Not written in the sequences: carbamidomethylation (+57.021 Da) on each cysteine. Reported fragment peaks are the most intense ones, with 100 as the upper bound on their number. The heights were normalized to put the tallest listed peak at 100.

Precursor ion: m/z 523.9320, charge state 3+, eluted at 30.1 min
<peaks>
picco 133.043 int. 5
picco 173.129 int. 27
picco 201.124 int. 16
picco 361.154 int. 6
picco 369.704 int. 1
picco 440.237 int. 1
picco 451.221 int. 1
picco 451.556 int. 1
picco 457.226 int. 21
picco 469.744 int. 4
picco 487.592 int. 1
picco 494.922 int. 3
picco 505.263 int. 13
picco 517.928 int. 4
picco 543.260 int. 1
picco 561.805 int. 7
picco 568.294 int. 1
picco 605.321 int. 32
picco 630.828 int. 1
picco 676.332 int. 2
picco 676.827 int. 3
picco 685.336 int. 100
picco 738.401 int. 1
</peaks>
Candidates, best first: {"SLCSLAAEGIQHQR": "99%"}
Bonds covered: 9 of 13
Observed mass: 1568.774 Da
Fragment ions:
mz,ion
440.24,y3
568.29,y4
738.40,y6
369.70,y6 2+
469.74,y8 2+
505.26,y9 2+
561.81,y10 2+
605.32,y11 2+
685.34,y12 2+
457.23,y12 3+
494.92,y13 3+
201.12,b2
361.15,b3
676.33,y12-H2O 2+
676.83,y12-NH3 2+
543.26,b5-H2O
173.13,a2
517.93,prec-H2O 3+
133.04,imm(C(cam))

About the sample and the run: Experimental condition: run type: standard. Fragmentation | HCD. No biological sample was used; the peptides were synthesised.